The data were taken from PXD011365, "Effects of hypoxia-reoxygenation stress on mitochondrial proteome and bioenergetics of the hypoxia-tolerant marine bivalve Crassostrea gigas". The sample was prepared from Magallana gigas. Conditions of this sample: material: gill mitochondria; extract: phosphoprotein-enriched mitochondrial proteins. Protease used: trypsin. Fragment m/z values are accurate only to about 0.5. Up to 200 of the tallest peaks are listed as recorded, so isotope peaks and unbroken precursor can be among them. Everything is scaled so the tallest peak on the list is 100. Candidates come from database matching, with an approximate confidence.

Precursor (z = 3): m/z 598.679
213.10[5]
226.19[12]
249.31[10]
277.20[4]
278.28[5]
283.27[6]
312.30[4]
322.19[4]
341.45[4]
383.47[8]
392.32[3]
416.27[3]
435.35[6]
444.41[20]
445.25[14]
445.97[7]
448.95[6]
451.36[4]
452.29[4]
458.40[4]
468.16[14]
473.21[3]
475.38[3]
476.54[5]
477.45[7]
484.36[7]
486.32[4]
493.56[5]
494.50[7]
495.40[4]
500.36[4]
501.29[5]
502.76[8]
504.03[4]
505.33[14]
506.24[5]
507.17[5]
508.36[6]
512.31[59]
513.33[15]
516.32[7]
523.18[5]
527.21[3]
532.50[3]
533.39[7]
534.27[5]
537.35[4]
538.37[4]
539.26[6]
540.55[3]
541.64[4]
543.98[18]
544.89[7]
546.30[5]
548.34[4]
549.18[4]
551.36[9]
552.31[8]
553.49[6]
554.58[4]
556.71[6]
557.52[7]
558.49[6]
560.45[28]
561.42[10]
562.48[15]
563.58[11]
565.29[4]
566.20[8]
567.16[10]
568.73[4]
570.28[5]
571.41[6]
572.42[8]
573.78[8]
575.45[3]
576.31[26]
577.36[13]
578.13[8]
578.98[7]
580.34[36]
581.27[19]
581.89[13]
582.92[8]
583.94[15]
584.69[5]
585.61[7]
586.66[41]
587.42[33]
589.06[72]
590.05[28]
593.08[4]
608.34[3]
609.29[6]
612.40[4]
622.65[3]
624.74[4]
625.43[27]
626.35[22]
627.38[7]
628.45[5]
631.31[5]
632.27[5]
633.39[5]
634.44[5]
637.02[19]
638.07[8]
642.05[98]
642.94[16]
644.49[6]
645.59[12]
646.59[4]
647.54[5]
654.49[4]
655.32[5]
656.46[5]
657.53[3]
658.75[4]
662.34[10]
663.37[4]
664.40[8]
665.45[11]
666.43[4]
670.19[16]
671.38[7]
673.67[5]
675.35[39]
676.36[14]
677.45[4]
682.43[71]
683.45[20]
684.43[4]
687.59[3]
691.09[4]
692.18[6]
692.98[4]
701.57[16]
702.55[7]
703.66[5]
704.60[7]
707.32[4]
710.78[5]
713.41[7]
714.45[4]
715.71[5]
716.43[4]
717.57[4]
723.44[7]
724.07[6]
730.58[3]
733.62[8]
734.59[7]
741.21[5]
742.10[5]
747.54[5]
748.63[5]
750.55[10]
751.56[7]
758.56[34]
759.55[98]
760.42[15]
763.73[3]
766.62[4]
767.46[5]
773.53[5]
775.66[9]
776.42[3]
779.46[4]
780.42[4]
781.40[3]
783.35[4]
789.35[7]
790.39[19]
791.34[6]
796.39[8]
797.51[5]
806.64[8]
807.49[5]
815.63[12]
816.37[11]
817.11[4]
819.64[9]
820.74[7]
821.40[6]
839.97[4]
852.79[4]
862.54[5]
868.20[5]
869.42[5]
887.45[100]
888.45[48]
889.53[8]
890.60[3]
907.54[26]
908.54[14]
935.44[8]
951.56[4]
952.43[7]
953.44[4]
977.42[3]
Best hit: RLLELGPKPDVATQTR, confident, 99%
Modified residues: none
Monoisotopic mass: 1793.0159 Da
Matched intensity: 33%
Backbone bonds with an ion: 10 of 15
Precursor neutral mass: 1793.015 Da
Peak identities:
444.41  y8++
502.76  b9++
505.33  y4+
506.24  y4+ iso1
512.31  b4+
513.33  b4+ iso1
551.36  b10-H2O++
560.45  b10++
576.31  y5+
625.43  b5+
642.05  y12++
645.59  b12++
675.35  y6+
676.36  y6+ iso1
682.43  b6+
683.45  b6+ iso1
779.46  b7+
790.39  y7+
791.34  y7+ iso1
819.64  y15++
887.45  y8+
888.45  y8+ iso1
907.54  b8+
908.54  b8+ iso1